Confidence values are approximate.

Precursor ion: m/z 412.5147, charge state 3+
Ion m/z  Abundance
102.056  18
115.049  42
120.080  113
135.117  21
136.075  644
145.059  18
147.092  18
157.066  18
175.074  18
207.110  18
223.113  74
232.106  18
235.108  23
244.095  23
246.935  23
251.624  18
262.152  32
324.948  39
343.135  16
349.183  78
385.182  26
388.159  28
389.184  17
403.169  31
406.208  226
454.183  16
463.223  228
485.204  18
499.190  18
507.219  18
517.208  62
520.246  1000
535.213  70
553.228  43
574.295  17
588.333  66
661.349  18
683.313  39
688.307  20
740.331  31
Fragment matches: 115.049 [int. GG], 120.080 [Imm-F], 136.075 [Imm-Y], 207.110 [a2], 223.113 [y5-H2O++], 235.108 [b2], 251.624 [y6-H2O++], 262.152 [y2], 349.183 [y3], 389.184 [y4-NH3], 406.208 [y4], 463.223 [y5], 520.246 [y6], 535.213 [b6-H2O], 553.228 [b6], 683.313 [y7], 740.331 [y8]
Match: FSSSSGYGGGSSR 0.99
Modifications: none; Molecular formula: C50H74N16O21; Calculated monoisotopic mass: 1234.5214 Da; Precursor error: +0.7 ppm; Intensity explained: 83%; Protein match: Keratin, type I cytoskeletal 9 (KRT9, P35527); Neutral mass: 1234.522 Da; Order not fixed by the main ion series: F1-S2, S12-R13

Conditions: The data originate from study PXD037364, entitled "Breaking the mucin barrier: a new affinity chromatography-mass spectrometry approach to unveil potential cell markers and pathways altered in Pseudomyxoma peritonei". The study's record names Homo sapiens and Trypanosoma cruzi cruzi. Proteolytic enzyme: trypsin. Run on TripleTOF 6600.